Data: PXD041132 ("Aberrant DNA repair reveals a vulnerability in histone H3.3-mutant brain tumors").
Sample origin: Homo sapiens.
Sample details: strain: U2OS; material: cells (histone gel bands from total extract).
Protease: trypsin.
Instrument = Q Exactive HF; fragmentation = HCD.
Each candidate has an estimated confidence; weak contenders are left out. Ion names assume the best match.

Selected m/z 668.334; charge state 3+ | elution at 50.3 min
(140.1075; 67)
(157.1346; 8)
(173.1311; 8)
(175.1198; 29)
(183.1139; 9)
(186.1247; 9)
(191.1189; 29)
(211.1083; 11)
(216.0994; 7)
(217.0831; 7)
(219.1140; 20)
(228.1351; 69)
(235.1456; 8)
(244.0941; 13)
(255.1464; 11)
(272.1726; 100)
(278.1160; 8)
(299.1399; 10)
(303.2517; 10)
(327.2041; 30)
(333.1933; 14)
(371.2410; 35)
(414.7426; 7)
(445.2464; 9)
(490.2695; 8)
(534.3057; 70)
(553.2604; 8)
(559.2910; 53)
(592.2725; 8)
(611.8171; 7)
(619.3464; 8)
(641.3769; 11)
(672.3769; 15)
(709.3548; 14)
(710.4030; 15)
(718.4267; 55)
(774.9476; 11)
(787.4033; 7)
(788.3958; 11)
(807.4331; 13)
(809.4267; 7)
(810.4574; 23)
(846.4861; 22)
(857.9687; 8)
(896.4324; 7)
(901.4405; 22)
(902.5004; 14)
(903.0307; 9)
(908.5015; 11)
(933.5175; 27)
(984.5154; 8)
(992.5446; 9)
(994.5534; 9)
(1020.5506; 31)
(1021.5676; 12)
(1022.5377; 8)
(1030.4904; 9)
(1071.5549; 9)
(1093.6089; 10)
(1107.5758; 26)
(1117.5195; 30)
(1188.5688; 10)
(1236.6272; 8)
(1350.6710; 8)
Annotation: {"175.1198": "y1", "186.1247": "y3²⁺", "211.1083": "b2-NH3", "216.0994": "internal SQ", "217.0831": "internal ES", "228.1351": "b2", "244.0941": "internal NE", "255.1464": "y2-NH3", "272.1726": "y2", "278.1160": "internal YN", "327.2041": "b3", "371.2410": "y3", "490.2695": "b4", "534.3057": "y4", "718.4267": "y5", "846.4861": "y6", "933.5175": "y7", "1020.5506": "y8", "1107.5758": "y9", "1236.6272": "y10", "1350.6710": "y11"}
Proposed peptide: INVYYNESSSQK[+56.0262]YVPR (90%)
Modifications: propionylation on K12; Formula: C90H135N23O29; Cleavages seen: 14 of 15; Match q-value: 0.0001; Protein: Tubulin beta-6 chain (TUBB6, Q9BUF5); Residues the ladder does not order: I1-N2